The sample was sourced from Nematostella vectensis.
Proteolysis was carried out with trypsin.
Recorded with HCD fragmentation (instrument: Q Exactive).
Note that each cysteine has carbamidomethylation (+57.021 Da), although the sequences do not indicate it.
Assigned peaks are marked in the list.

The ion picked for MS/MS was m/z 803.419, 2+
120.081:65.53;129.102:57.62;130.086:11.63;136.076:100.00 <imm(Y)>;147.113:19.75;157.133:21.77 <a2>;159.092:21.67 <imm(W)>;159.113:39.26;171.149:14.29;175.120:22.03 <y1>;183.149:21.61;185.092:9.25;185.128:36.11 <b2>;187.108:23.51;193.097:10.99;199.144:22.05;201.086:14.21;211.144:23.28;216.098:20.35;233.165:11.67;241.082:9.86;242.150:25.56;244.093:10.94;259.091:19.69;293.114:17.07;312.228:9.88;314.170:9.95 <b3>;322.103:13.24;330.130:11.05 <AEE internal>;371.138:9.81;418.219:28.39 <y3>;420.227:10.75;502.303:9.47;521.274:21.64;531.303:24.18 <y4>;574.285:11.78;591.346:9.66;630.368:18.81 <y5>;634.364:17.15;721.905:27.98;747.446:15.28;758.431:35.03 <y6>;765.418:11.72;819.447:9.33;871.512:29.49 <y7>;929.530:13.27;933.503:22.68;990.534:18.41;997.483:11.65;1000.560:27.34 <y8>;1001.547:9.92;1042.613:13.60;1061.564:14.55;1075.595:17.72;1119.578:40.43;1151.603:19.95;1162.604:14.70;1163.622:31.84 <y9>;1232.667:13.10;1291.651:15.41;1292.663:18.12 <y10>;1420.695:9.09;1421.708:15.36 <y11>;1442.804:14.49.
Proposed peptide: IAEEYEIQVLGWR
Assignment confidence: very strong
Monoisotopic mass: 1604.8199 Da | Intensity explained: 34% | Bond coverage: 10 of 12 | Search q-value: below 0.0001 | Species: Nematostella vectensis | Neutral mass: 1604.823 Da